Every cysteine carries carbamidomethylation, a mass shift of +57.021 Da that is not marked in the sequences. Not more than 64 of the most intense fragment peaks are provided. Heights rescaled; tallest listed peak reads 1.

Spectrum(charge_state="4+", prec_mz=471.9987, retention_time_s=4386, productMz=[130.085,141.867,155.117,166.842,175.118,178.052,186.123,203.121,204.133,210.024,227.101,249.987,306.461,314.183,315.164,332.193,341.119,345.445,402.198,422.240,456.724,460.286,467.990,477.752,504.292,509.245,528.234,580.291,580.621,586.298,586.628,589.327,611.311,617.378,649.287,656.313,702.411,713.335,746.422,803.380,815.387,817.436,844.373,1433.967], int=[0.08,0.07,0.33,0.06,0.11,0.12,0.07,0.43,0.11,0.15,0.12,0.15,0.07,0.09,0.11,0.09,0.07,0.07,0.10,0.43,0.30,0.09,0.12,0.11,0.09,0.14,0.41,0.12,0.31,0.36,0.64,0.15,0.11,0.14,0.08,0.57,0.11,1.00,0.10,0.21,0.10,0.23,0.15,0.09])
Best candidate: not identified
Measured neutral mass: 1883.966 Da

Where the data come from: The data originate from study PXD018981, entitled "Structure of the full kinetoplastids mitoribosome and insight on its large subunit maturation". Species listed for the study: Leishmania tarentolae and Trypanosoma cruzi cruzi. Proteolysis was carried out with trypsin. The spectra were recorded on Q Exactive.